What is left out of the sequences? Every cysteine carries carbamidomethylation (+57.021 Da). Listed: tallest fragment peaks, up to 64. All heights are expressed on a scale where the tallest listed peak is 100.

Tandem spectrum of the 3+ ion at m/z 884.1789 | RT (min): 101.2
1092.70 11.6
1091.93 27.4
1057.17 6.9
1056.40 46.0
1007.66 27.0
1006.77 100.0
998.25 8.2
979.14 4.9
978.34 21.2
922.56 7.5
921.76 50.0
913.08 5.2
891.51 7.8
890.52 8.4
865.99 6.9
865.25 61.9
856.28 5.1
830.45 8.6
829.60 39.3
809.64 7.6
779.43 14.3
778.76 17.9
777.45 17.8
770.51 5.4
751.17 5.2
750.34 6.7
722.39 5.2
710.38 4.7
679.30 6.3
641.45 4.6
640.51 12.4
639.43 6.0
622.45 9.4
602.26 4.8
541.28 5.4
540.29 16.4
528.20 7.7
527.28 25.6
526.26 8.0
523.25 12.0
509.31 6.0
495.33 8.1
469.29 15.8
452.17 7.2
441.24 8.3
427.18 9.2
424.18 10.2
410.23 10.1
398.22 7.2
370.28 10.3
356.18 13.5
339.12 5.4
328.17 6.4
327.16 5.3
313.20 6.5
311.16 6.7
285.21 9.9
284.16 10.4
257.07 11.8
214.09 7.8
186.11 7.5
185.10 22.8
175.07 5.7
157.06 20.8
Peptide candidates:
1. AIVNAAVGLLATGGSTNHLIHLPAIAR (0.99)
Modifications: none; Intensity explained: 68%; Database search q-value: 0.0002; From protein: Phosphogluconate dehydratase (edd, A0A7Y7UPC5); Precursor neutral mass: 2649.515 Da
Fragment matches: y1-18 or a2 at 157.06, y1 at 175.07, b2 at 185.10, b3 at 284.16, b4 at 398.22, a5 at 441.24, b5-17 at 452.17, b5 at 469.29, y5-18 at 509.31, b6-17 at 523.25, y5 at 527.28, y5 13C at 528.20, b6 at 540.29, b6 13C at 541.28, y6-18 or b7-17 at 622.45, y6 at 640.51, y6 13C at 641.45, b8-17 at 679.30, y14^2 at 750.34, y7 at 777.45, y15^2 at 778.76, y16^2 at 829.60, y17^2 at 865.25, y8 at 890.52, y18^2 at 921.76, b10 at 922.56, y19^2 at 978.34, y20^2 at 1006.77, y21^2 at 1056.40, y22^2 at 1091.93

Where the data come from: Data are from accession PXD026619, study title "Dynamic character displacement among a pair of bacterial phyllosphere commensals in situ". Organisms in this study: Rhizobium sp. Leaf68 and Sphingomonas sp. Leaf257. Proteolytic enzyme: trypsin. Measured on Orbitrap Fusion (HCD). MS2 resolution: low (0.5 m/z tolerance).